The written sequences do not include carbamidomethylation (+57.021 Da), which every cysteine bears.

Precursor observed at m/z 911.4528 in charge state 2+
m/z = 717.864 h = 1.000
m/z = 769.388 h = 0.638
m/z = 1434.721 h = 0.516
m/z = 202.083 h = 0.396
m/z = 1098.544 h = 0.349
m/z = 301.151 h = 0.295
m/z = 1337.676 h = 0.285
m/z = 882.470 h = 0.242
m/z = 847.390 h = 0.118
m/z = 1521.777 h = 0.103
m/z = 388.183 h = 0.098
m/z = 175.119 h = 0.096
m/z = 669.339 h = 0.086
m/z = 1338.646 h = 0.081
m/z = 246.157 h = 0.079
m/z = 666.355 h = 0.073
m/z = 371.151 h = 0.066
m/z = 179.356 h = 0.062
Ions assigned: {"y14^2+": 717.86, "y7": 769.39, "y14": 1434.72, "b2": 202.08, "y10": 1098.54, "b3": 301.15, "y13": 1337.68, "y8": 882.47, "b4": 388.18, "y1": 175.12, "y13^2+": 669.34, "y2": 246.16}
Putative peptide: SNVSPPAATDLPPEAEAR
Est. probability: 99%
Calculated mass: 1820.8905 Da
Mass error: +0.3 ppm
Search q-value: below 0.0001
Measured neutral mass: 1820.891 Da
Order taken from the database: S1-N2, P6-A8, T9-D10, P12-E16

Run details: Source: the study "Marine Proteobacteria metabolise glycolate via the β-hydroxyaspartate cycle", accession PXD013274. The biological source of the sample is Paracoccus denitrificans PD1222. Experimental condition: strain: PD1222; material: cells; time: mid-exponential phase; extract: SDS lysate, tryptic peptides (SP3). The protease here was trypsin. Data were collected on Q Exactive.